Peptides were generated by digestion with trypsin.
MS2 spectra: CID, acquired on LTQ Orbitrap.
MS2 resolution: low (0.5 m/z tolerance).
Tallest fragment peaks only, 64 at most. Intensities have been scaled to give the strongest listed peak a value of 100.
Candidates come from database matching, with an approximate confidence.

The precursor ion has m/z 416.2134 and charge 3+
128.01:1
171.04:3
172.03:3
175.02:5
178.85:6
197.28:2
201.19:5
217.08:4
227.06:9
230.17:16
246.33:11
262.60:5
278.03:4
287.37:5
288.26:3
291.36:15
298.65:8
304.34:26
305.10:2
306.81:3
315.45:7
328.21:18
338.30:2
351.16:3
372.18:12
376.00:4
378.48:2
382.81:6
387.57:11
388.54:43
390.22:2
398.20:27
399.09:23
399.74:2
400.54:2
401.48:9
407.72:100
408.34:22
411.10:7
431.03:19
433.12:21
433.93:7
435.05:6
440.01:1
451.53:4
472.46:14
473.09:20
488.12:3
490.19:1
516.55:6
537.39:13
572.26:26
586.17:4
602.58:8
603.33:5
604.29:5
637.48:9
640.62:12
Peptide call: FREPQREER
Match probability: 0.75
Competing matches: anything else (prob. 0.25)
Neutral mass: 1245.618 Da
Matched peaks:
175.02 y1
304.34 y2 or b2
407.72 y6^2 or b6^2
433.12 y3 or b3
472.46 y7^2 or b7^2